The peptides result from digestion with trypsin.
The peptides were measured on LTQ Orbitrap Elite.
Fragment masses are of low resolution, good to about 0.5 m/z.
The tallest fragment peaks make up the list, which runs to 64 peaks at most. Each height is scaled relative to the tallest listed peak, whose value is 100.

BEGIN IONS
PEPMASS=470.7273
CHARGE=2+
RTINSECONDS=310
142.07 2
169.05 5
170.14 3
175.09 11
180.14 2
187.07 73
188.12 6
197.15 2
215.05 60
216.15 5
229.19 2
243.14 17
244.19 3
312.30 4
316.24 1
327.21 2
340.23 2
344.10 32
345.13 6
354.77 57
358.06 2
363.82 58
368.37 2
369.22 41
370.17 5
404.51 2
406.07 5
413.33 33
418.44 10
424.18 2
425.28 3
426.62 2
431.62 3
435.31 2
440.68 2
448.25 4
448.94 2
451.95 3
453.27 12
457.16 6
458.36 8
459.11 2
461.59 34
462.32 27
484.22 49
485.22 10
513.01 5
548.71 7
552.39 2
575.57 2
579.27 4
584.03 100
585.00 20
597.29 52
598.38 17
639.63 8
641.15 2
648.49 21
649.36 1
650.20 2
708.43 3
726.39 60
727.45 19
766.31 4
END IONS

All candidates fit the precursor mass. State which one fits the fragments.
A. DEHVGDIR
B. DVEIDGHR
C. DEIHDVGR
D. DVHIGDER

B, i.e. DVEIDGHR. How many b and y ions match? 4 for A, 12 for B, 5 for C and 6 for D.

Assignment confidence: 99%
Assigned peaks:
- 175.09: y1
- 187.07: a2
- 215.05: b2
- 312.30: y2
- 344.10: b3
- 363.82: y6(2+)
- 369.22: y3
- 370.17: y3 iso1
- 413.33: y7(2+)
- 457.16: b4
- 461.59: precursor-H2O(2+)
- 484.22: y4
- 485.22: y4 iso1
- 579.27: y5-H2O
- 597.29: y5
- 598.38: y5 iso1
- 726.39: y6
- 727.45: y6 iso1
- 766.31: b7